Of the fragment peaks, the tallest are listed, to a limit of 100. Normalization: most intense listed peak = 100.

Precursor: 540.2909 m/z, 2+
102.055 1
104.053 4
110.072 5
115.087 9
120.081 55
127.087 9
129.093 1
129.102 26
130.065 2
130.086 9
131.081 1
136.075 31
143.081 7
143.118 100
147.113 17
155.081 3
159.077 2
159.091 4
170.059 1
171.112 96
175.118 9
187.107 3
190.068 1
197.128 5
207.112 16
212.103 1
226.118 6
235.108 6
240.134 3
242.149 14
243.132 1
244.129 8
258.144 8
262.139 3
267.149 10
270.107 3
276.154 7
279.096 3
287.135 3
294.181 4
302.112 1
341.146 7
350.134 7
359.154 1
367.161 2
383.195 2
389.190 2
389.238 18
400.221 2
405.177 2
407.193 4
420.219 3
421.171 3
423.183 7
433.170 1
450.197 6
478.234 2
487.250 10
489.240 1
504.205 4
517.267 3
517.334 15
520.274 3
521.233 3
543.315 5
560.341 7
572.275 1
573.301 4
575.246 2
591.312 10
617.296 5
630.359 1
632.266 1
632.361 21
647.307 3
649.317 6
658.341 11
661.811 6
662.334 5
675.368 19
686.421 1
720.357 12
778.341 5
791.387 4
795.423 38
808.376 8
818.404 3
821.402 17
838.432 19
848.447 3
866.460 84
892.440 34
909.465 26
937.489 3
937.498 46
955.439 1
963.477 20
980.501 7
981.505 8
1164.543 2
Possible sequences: {"VAAYDK(carb)LEK": "90%"}
Mods: carbamylation on K6
Error: +1.3 ppm
Share of listed intensity explained: 54%
Bond coverage: 8 of 8
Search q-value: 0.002
Organism: Homo sapiens
Order taken from the database: none
What each peak is:
mz,ion
147.113,y1
276.154,y2
389.238,y3
560.341,y4
675.368,y5
838.432,y6
909.465,y7
980.501,y8
171.112,b2
242.149,b3
129.102,y1-H2O
130.086,y1-NH3
258.144,y2-H2O
543.315,y4-NH3
658.341,y5-NH3
821.402,y6-NH3
892.440,y7-NH3
963.477,y8-NH3
143.118,a2
115.087,int AA-CO
143.081,int AA
207.112,int AY-CO
235.108,int AY
243.132,int LE
279.096,int YD
287.135,int DK(carb)
350.134,int AYD
400.221,int DK(carb)L
421.171,int AAYD
450.197,int YDK(carb)
521.233,int AYDK(carb)
102.055,immonium E
136.075,immonium Y
981.505,y8 iso1

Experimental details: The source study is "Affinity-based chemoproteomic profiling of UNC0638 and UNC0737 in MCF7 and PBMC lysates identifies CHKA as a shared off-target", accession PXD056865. The analysed material came from Homo sapiens. The sample: strain: peripheral blood mononuclear cells; material: whole cell lysate; extract: affinity pull-down on immobilised UNC0965 (biotinylated UNC0638). For digestion, trypsin was used. Data were collected on Q Exactive. Note that fragments of known charge are reported as if singly charged.